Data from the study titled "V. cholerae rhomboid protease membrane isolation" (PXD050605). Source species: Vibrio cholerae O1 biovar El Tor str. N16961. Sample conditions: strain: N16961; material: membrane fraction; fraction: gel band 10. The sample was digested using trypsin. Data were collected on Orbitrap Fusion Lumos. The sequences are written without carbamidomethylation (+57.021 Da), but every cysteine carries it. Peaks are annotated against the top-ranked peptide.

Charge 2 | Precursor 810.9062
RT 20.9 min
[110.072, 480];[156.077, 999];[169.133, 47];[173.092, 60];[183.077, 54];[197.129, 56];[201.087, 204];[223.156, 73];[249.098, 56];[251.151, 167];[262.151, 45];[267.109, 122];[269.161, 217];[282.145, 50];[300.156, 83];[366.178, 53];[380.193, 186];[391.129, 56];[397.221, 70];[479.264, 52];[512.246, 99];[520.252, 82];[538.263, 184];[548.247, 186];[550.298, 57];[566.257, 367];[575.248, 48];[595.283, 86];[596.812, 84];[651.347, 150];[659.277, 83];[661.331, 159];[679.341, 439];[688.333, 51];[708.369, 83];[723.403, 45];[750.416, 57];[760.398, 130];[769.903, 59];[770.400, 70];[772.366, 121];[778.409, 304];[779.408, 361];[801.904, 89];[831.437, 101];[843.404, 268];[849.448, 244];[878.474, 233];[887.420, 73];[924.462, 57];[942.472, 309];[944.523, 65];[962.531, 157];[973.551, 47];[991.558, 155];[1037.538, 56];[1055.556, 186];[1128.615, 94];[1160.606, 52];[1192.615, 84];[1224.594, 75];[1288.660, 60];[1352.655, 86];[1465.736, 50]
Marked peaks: y1 +H = 156.08, y2 +L = 269.16, y3 +Q = 397.22, y4 +D = 512.25, y5 +M(ox) = 659.28, y6 +L = 772.37, y7 +A = 843.40, y8 +V = 942.47, y9 +L = 1055.56, y10 +H = 1192.62, y10^2 = 596.81, y11^2 +E = 661.33, b2 +EA = 201.09, b3 +V = 300.16, b5 +EH = 566.26, b6 +L = 679.34, b7 +V = 778.41, b8 +A = 849.45, b9 +L = 962.53, b11 +M(ox)D = 1224.59, b12 +Q = 1352.66, b13 +L = 1465.74, y2-H2O = 251.15, y3-NH3 = 380.19, y5-CH4SO = 595.28, y6-CH4SO = 708.37, y7-CH4SO = 779.41, y8-CH4SO = 878.47, y8-H2O = 924.46, y9-CH4SO = 991.56, y9-H2O = 1037.54, y10-CH4SO = 1128.62, b2-H2O = 183.08, b3-H2O = 282.15, b5-H2O = 548.25, b7-H2O = 760.40, b8-H2O = 831.44, b9-H2O = 944.52, b12-CH4SO = 1288.66, a2 = 173.09, a5 = 538.26, a6 = 651.35, a7 = 750.42, precursor-H2O^2 = 801.90, int EH-H2O = 249.10, int EH = 267.11, int VEH = 366.18, int M(ox)DQ = 391.13, int VEHL = 479.26, imm(H) = 110.07
ID: EAVEHLVALM(ox)DQLH
Assignment confidence: high
Lower-ranked matches: n/a
Modifications: oxidation on M10 | Theoretical neutral mass: 1619.7977 Da | Precursor error: +0.1 ppm | Intensity explained: 91% | Protein match: Phosphocarrier protein HPr (ptsH, Q9KTD6) | Stretches of unproven order: E1-A2